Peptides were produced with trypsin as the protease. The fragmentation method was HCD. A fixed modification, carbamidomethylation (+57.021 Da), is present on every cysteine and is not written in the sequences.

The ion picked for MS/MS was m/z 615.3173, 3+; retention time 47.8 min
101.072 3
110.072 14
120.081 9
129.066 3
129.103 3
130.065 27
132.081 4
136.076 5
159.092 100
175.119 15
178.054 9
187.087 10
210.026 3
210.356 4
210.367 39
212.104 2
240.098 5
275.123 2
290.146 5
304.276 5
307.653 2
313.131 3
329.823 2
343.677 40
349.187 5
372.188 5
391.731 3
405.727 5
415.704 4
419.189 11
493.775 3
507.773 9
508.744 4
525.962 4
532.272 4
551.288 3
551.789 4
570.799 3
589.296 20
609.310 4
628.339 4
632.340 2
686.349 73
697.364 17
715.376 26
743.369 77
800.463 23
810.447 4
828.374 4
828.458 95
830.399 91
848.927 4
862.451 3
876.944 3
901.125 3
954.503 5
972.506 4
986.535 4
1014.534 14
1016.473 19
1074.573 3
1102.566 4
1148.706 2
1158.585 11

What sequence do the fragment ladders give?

The uncharged mass of the precursor at m/z 615.3173 (3+) is 1842.930 Da.

For the y series, read from the C-terminus and start from water plus a proton (19.018):
y1 175.119: +156.101 = R
y2 290.146: +115.027 = D
y3 419.189: +129.043 = E
y4 532.272: +113.083 = L/I
y5 589.296: +57.024 = G
y6 686.349: +97.053 = P
y7 743.369: +57.020 = G
y8 830.399: +87.030 = S
y9 1016.473: +186.074 = W
Whole peptide (MH+) minus the last y ion: 827.46 = an open gap

Series: b; read from: N-terminus; start: a proton (1.007):
b 628.339: +627.332 = an open gap
b 715.376: +87.037 = S
b 828.458: +113.082 = L/I
b 1014.534: +186.076 = W
b 1158.585: +144.051 = a gap, perhaps G + S

Sequence with mass gaps: {627.332}SLWSGPGLEDR. Leu and Ile weigh the same, so both are written L.

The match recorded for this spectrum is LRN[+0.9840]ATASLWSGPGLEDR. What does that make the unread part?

The gap of 627.332 is LRN[+0.9840]ATA, calculated 627.334.
Calculated mass 1842.922 Da; observed 1842.930 Da.

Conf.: high
Explained peaks: {"175.119": "y1 +R", "290.146": "y2 +D", "419.189": "y3 +E", "532.272": "y4 +L", "589.296": "y5 +G", "686.349": "y6 +P", "343.677": "y6++", "743.369": "y7 +G", "372.188": "y7++", "830.399": "y8 +S", "415.704": "y8++", "1016.473": "y9 +W", "508.744": "y9++", "628.339": "b6", "715.376": "b7 +S", "828.458": "b8 +L", "1014.534": "b9 +W", "507.773": "b9++", "551.288": "b10++ +S", "1158.585": "b11 +G", "697.364": "b7-H2O", "349.187": "b7-H2O++", "810.447": "b8-H2O", "405.727": "b8-H2O++", "570.799": "b11-H2O++", "800.463": "a8", "609.310": "parent-H2O+++", "212.104": "int. GPG", "159.092": "imm W", "551.789": "b10++ M+1"}